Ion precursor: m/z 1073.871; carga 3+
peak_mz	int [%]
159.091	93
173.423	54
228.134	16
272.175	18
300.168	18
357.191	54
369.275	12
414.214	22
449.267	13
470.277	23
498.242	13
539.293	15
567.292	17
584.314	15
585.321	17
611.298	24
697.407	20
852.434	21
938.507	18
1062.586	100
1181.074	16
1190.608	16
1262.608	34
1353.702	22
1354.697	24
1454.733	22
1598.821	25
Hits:
1. AVWLNIYNSADNFLGSTYQPLLQK[Carboxymethyl]YDK	unlikely, 35%
Explained peaks:
611.298  y4
852.434  y6 +LQ
1062.586  y8 +PL
1353.702  y10 +YQ
1454.733  y11 +T
1598.821  y13 +GS
357.191  b3 +AVW
470.277  b4 +L
584.314  b5 +N
697.407  b6 +I
567.292  b5-NH3
228.134  int(LN)
272.175  int(WL-CO)
300.168  int(WL)
414.214  int(WLN)
159.091  imm(W)
1354.697  y10 isotope

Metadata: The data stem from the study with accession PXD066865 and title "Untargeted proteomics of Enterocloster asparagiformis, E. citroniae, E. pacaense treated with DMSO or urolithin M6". Experimental condition: material: cell lysate; treatment: vehicle (DMSO); time: 4 h. Protease used: trypsin. Acquisition was done on Orbitrap Fusion.